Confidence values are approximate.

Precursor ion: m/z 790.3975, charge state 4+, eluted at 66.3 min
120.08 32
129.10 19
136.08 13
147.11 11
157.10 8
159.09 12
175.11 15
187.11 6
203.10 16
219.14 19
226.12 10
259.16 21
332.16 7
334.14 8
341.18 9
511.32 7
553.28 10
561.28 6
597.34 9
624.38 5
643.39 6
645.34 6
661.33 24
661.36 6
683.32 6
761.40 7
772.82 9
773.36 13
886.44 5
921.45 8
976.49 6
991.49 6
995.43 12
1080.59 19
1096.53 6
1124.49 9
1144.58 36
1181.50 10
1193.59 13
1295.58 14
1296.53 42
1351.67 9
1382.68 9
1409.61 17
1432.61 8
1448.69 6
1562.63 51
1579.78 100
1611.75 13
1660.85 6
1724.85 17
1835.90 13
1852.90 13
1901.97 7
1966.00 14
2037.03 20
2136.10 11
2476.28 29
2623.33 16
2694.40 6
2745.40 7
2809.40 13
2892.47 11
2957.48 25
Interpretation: TTFDAFPDKVAIQLNDTHPAMAIPELM[Oxidation]R (0.60) / TTFDAFPDKVAIQLNDTHPAM[Oxidation]AIPELMR (0.10) / anything else (0.30)
Precursor neutral mass: 3157.561 Da
Interpreted peaks, assuming the first: 120.08 Imm-F, 175.11 a2, 203.10 b2, 332.16 b3-H2O, 334.14 int(FDA), 341.18 int(PDK), 597.34 y5-CH4SO, 661.33 y5, 976.49 y8, 1080.59 y10-CH4SO, 1144.58 y10, 1193.59 b11, 1382.68 y12, 1579.78 precursor(2+), 1611.75 y14, 1660.85 y15-CH4SO, 1724.85 y15, 1835.90 y16-NH3, 1852.90 y16, 1966.00 y17, 2037.03 y18, 2136.10 y19, 2476.28 y22, 2623.33 y23, 2694.40 y24, 2745.40 y25-CH4SO, 2809.40 y25, 2892.47 y26-CH4SO

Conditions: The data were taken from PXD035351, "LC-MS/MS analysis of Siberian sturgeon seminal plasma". Sample from Acipenser baerii. Recorded for this sample: material: seminal plasma; treatment: LH-RH injection. Protein cleavage by trypsin. Which instrument? Orbitrap Exploris 480.